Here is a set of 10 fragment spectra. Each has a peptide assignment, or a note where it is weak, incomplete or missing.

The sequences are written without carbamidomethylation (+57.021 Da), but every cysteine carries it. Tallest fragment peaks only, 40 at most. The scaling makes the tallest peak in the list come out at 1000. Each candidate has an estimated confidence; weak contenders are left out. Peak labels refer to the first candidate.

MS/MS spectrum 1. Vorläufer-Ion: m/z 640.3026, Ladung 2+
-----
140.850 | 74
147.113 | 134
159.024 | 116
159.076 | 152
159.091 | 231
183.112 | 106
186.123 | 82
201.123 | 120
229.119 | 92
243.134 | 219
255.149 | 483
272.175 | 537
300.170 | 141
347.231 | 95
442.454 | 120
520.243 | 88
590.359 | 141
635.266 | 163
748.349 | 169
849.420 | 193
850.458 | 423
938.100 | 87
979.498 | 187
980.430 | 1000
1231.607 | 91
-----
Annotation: 159.091 -> imm W; 201.123 -> internal-LD-CO; 229.119 -> internal-LD; 272.175 -> a2+; 300.170 -> b2+; 520.243 -> y4+; 635.266 -> y5+; 748.349 -> y6+; 980.430 -> y8+
Top hit: WLMTLDEESR, fairly high
Chemical formula: C55H86N14O19S
Theoretical neutral mass: 1278.5914 Da

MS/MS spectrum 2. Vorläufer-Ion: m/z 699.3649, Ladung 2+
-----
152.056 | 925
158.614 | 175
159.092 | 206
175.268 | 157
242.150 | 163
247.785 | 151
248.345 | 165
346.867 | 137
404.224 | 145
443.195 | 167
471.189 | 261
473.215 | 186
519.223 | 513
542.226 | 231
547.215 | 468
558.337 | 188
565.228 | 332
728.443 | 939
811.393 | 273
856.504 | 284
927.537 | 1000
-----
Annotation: 159.092 -> imm W; 443.195 -> a3+; 471.189 -> b3+; 927.537 -> y8+
Top hit: HWM[+15.9949]KGSNPRLR, low

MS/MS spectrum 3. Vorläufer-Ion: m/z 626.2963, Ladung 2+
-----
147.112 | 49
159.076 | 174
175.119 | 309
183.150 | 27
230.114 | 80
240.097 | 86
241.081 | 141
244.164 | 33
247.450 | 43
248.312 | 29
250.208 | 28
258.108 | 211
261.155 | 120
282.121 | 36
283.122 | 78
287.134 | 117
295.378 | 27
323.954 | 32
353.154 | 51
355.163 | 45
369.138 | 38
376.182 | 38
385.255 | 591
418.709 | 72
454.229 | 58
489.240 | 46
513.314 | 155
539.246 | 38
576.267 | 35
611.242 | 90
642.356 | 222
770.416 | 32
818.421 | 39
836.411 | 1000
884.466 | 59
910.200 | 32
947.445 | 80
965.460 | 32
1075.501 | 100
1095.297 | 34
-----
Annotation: 147.112 -> y1+; 159.076 -> b2+; 230.114 -> internal-QE-CO; 240.097 -> internal-QE-H2O; 258.108 -> internal-QE; 261.155 -> y2+; 287.134 -> b3+; 355.163 -> internal-QEP; 376.182 -> y3+; 418.709 -> y7++; 539.246 -> y4+; 576.267 -> internal-PLSYD; 836.411 -> y7+; 947.445 -> y8-H2O+; 965.460 -> y8+; 1075.501 -> y9-H2O+
Top hit: SAQEPLSYDNK, high
Chemical formula: C53H82N14O21
Theoretical neutral mass: 1250.5779 Da

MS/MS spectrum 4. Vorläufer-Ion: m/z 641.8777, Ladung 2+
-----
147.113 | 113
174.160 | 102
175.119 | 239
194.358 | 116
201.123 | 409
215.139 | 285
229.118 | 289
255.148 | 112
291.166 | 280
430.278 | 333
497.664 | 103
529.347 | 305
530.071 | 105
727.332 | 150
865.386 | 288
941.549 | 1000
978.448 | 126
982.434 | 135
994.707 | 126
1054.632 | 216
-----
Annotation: 175.119 -> y1+; 201.123 -> a2+; 229.118 -> b2+; 430.278 -> y4+; 529.347 -> y5+; 941.549 -> y9+; 1054.632 -> y10+
Top hit: EVLGNQLVAAIR, fairly high
Chemical formula: C56H99N17O17
Theoretical neutral mass: 1281.7405 Da

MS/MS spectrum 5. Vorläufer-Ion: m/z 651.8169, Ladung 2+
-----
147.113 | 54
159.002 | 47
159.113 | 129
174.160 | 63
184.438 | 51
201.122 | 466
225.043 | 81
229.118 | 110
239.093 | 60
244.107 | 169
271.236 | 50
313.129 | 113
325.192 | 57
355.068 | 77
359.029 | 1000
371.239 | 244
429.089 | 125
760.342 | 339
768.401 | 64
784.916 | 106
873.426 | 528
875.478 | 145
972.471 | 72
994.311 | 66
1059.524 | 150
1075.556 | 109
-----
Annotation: 244.107 -> b2+; 313.129 -> b3-H2O+; 371.239 -> y3+; 760.342 -> y6+; 873.426 -> y7+; 1059.524 -> y9+
Top hit: GWSVLCNDPVR, fairly high
Chemical formula: C56H87N17O17S
Theoretical neutral mass: 1301.6187 Da

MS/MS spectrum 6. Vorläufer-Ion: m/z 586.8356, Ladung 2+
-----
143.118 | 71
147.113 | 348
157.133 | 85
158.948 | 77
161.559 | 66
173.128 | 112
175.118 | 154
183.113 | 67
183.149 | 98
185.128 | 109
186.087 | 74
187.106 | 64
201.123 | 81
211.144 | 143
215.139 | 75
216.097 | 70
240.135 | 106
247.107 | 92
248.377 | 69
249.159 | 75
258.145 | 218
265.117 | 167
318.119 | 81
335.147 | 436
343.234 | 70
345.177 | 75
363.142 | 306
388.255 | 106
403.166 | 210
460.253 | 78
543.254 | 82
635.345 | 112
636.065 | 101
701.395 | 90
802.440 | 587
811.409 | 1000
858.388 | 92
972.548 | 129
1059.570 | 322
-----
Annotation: 147.113 -> y1+; 173.128 -> a2+; 183.113 -> b2-H2O+; 201.123 -> b2+; 240.135 -> b3-H2O+; 258.145 -> b3+; 388.255 -> y3+; 701.395 -> y6+; 802.440 -> y7+; 972.548 -> y9+; 1059.570 -> y10+
Top hit: ISGITANQQLK, high
Chemical formula: C50H89N15O17
Theoretical neutral mass: 1171.6561 Da

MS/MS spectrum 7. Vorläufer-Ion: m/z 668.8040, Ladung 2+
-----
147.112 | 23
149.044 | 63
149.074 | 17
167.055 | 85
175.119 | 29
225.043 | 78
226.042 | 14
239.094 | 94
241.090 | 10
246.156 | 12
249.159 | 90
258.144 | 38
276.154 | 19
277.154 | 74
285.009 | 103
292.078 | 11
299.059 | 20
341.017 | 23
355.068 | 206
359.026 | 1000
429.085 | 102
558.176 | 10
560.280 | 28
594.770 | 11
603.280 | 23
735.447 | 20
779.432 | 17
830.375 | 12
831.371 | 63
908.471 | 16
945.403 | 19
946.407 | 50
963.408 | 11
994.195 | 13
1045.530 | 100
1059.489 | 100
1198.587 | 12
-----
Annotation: 147.112 -> y1+; 258.144 -> y2-H2O+; 276.154 -> y2+; 292.078 -> b2+; 558.176 -> b4+; 594.770 -> y10-NH3++; 603.280 -> y10++; 779.432 -> y7+; 908.471 -> y8+; 1045.530 -> y9+
Top hit: MCHEIAGYVEK, fairly high
Chemical formula: C57H89N15O18S2
Theoretical neutral mass: 1335.5951 Da

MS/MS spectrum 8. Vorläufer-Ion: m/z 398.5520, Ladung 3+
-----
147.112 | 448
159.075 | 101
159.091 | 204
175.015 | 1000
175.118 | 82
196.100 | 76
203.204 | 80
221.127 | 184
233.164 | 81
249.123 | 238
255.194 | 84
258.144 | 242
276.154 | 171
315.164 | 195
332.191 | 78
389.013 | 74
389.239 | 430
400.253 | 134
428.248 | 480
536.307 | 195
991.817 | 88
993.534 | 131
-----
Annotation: 147.112 -> y1+; 221.127 -> internal-TF-CO; 249.123 -> internal-TF; 258.144 -> y2-H2O+; 276.154 -> y2+; 315.164 -> b3+; 389.239 -> y3+; 400.253 -> a4+; 428.248 -> b4+; 536.307 -> y4+
Top hit: KGEIETFLEK, high
Chemical formula: C54H88N12O18
Theoretical neutral mass: 1192.6340 Da

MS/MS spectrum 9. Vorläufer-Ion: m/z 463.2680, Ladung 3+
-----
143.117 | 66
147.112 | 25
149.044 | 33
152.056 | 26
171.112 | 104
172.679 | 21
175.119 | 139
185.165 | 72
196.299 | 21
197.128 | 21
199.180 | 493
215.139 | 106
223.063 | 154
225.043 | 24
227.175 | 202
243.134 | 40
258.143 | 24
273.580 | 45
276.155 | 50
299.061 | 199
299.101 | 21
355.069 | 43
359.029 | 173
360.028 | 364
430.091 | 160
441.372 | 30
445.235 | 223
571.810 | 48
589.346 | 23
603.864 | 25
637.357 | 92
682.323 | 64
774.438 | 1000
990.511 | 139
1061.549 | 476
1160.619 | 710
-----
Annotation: 147.112 -> y1+; 258.143 -> b2+; 276.155 -> y2+; 774.438 -> y6+
Top hit: KEGSLVTLRQEK, fairly high
Chemical formula: C59H106N18O20
Theoretical neutral mass: 1386.7831 Da

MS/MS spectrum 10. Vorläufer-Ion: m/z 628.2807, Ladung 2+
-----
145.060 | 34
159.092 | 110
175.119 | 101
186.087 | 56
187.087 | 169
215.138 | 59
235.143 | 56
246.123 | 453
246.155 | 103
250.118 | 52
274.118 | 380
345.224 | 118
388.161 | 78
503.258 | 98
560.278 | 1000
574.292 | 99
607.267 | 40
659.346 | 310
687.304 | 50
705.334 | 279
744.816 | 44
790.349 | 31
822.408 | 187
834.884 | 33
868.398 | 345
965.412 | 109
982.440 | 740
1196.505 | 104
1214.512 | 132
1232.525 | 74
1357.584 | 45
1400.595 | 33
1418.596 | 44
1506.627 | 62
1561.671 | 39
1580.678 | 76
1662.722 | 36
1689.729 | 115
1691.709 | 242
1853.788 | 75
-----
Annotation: 159.092 -> imm W; 175.119 -> y1+; 246.123 -> a2+; 274.118 -> b2+; 345.224 -> y3+; 388.161 -> b3+; 574.292 -> y5+; 705.334 -> y6+; 868.398 -> y7+; 965.412 -> y8-NH3+; 982.440 -> y8+
Top hit: SWNYMNDGLR, high
Chemical formula: C54H78N16O17S
Theoretical neutral mass: 1254.5452 Da

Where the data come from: Organism of origin: Caenorhabditis elegans. Proteins were subjected to digestion with trypsin. Data acquired on Q Exactive. Multiply charged fragments may be listed at their singly charged m/z, since the data were charge-deconvoluted.